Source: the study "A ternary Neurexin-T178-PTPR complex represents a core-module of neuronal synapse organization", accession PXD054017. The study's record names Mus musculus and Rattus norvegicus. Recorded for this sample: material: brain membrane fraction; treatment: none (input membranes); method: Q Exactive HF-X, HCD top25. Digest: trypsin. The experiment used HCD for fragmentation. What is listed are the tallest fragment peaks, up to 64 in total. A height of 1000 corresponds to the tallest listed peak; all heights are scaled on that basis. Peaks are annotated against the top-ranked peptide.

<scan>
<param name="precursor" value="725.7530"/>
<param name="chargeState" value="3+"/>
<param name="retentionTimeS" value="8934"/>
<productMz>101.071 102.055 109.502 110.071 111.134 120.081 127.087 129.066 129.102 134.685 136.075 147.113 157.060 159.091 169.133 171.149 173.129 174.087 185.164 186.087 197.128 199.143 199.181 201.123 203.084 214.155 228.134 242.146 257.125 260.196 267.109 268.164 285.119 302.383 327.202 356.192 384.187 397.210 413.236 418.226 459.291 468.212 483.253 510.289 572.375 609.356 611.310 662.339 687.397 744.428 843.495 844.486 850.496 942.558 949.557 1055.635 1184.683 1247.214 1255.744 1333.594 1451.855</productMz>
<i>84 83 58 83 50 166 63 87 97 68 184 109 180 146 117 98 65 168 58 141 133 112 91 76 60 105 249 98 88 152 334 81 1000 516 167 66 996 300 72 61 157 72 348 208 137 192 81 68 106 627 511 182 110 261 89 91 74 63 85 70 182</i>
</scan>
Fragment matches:
m/z 147.113: y1 +K
m/z 260.196: y2 +I
m/z 459.291: y4 +AQ
m/z 572.375: y5 +I
m/z 687.397: y6 +D
m/z 744.428: y7 +G
m/z 843.495: y8 +V
m/z 942.558: y9 +V
m/z 1055.635: y10 +I
m/z 1184.683: y11 +E
m/z 1255.744: y12 +A
m/z 1451.855: y14 +PV
m/z 157.060: b2 +[Formyl]-AG
m/z 285.119: b3 +Q
m/z 384.187: b4 +V
m/z 483.253: b5 +V
m/z 611.310: b6 +Q
m/z 129.102: y1-H2O
m/z 413.236: y8-H2O++
m/z 267.109: b3-H2O
m/z 129.066: a2
m/z 257.125: a3
m/z 356.192: a4
m/z 169.133: internal-PV-CO
m/z 171.149: internal-VV-CO
m/z 186.087: internal-GQ
m/z 197.128: internal-PV
m/z 199.143: internal-VV
m/z 214.155: internal-QI-CO
m/z 228.134: internal-QV
m/z 242.146: internal-QI
m/z 268.164: internal-PVA
m/z 327.202: internal-QVV
m/z 397.210: internal-PVAE
m/z 510.289: internal-PVAEI
m/z 609.356: internal-PVAEIV
m/z 101.071: imm(Q)
m/z 102.055: imm(E)
m/z 844.486: y8 M+1
Possible sequences:
#1 [Formyl]-AGQVVQIPVAEIVVGDIAQIK: 90%
Elemental formula: C98H167N25O30; Calculated monoisotopic mass: 2174.2311 Da